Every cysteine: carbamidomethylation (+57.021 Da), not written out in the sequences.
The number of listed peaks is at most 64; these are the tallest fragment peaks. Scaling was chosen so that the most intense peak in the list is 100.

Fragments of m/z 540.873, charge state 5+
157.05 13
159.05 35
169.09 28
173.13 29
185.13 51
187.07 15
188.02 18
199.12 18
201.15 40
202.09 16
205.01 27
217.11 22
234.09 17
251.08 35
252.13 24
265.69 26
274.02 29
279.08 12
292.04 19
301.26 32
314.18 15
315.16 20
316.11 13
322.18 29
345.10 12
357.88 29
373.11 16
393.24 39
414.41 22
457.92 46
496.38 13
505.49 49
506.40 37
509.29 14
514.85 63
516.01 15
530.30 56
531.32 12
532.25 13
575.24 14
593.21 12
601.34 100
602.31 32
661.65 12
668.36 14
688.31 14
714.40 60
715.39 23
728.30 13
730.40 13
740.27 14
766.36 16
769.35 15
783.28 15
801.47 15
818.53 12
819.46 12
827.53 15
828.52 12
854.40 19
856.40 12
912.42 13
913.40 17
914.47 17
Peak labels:
* 185.13 = y_1+ +R(+10)
* 322.18 = y_2+ +H
* 393.24 = y_3+ +A
* 530.30 = y_4+ +H
* 265.69 = y_4++
* 601.34 = y_5+ +A
* 301.26 = y_5++
* 714.40 = y_6+ +I
* 357.88 = y_6++
* 827.53 = y_7+ +L
* 414.41 = y_7++
* 914.47 = y_8+ +S
* 205.01 = b_2+ +GM(ox)
* 292.04 = b_3+ +S
* 593.21 = b_6+ +VSD
* 187.07 = b_2-H2O+
* 575.24 = b_6-H2O+
* 688.31 = b_7-H2O+
* 457.92 = y_8++ or y_12+++
* 514.85 = b_10++ or y_9++
* 531.32 = y_4+ M+1
* 602.31 = y_5+ M+1
* 715.39 = y_6+ M+1
Likeliest peptide: GM(ox)SVSDLADK(+8)LSTDDLNSLIAHAHR(+10)
Confidence in the match: confident, 99%
Lower-ranked matches: none found
Molecular formula: C99[13C]12H184N28[15N]6O41S
Calculated monoisotopic mass: 2699.3304 Da
Explained intensity: 49%
Species: Homo sapiens
Measured neutral mass: 2699.329 Da

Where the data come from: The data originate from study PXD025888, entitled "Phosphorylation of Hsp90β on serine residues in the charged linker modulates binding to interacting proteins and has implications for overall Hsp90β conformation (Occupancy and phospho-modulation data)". The sample was sourced from Homo sapiens. Measurements were performed with Orbitrap Fusion as the instrument. Low-resolution MS/MS; allow 0.5 m/z on fragment masses.